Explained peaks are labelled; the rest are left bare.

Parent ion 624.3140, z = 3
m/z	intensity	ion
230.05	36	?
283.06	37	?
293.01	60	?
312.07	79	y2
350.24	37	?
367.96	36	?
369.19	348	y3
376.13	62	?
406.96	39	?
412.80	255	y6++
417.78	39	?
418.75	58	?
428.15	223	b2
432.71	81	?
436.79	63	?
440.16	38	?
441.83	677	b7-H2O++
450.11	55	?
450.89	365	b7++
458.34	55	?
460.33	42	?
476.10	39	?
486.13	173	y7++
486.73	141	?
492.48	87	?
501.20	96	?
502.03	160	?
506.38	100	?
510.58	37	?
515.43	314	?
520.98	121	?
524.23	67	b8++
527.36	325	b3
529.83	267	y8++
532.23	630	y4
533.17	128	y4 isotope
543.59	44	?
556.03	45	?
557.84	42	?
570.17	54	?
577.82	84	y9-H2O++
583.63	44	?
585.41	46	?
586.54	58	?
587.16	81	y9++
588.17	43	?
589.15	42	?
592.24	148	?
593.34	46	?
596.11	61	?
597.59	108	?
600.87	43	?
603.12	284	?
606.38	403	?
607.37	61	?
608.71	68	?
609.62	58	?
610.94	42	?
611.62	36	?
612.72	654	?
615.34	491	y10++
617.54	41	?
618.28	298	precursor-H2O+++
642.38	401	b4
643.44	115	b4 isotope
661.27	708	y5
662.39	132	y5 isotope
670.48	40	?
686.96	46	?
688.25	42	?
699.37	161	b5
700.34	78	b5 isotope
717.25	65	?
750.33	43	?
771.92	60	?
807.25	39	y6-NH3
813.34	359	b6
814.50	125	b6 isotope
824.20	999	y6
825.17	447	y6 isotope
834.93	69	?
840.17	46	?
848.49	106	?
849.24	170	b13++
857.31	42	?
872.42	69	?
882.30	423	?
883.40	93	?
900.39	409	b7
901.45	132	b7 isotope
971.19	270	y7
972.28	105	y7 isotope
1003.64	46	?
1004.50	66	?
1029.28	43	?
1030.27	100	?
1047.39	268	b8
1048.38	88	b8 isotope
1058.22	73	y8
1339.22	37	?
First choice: (+229.16)-VVVN(+0.98)GNSFYEYGHR, probability 0.99
Chemical formula: C82[13C]4H124N21[15N]O25; Calculated monoisotopic mass: 1869.9213 Da; Bonds covered: 12 of 13; Protein match: Galectin-4 (Lgals4, Q8K419); Position in protein: 114-127; Neutral mass: 1869.920 Da; Order not fixed by the main ion series: V1-V2

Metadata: The sample derives from Mus musculus. Sample details: material: jejunal tissue. Digestion enzyme: trypsin. Fragmentation: CID; instrument: Orbitrap Fusion Lumos. Fragment m/z values are accurate only to about 0.5.